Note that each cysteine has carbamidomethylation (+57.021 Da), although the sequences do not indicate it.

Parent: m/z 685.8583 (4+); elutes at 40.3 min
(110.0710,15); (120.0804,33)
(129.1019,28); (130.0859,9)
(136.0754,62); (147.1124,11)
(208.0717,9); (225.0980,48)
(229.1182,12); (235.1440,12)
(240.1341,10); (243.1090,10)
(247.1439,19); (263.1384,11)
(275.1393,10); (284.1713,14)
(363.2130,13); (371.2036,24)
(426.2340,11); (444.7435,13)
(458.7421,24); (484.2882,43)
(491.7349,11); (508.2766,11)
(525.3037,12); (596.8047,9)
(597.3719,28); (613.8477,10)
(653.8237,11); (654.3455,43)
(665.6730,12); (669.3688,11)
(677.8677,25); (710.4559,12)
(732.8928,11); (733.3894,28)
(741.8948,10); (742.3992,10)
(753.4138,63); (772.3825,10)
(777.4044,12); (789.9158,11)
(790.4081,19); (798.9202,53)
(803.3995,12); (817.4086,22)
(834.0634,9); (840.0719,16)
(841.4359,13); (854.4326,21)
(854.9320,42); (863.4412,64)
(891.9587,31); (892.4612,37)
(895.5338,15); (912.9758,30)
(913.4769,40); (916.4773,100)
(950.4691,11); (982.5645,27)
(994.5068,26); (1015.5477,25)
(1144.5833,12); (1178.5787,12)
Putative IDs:
1. (+26)-VGDKVEVYVENQEDKSGQLILSHK (confidence 70%)
2. something unlisted (confidence 30%)
Assignments: b8 (916.4773) | y15^2 (863.4412) | b7 (753.4138) | imm. Y (136.0754) | y14^2 (798.9202) | SH internal (225.0980) | y4 (484.2882) | b6 (654.3455) | y15-NH3^2 (854.9320) | y16^2 isotope (913.4769) | y16^2 (912.9758) | y1-H2O (129.1019) | y5 (597.3719) | y13-NH3^2 (733.3894) | y9 (982.5645) | y17^2 (994.5068) | y12^2 (677.8677) | b9 (1015.5477) | y3 (371.2036) | b8^2 (458.7421) | y15-H2O^2 (854.4326) | y14-NH3^2 (790.4081) | imm. H (110.0710) | y8 (895.5338) | y2 (284.1713) | y6 (710.4559) | VE internal (229.1182) | VY-CO internal (235.1440) | b5 (525.3037) | b10 (1144.5833) | y13-H2O^2 (732.8928) | VY internal (263.1384) | b9^2 (508.2766) | b4 (426.2340) | y1 (147.1124) | y14-H2O^2 (789.9158) | y13^2 isotope (742.3992) | NQ internal (243.1090) | y13^2 (741.8948) | y1-NH3 (130.0859)

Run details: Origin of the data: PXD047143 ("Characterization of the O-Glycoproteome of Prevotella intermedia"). The sample was prepared from Prevotella intermedia ATCC 25611 = DSM 20706. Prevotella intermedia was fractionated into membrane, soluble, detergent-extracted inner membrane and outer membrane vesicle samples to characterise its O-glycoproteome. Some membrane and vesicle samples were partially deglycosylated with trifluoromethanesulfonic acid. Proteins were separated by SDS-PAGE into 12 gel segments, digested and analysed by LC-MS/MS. Sample details: strain: ATCC 25611. Digestion: trypsin. The spectra were recorded on Orbitrap Fusion Lumos.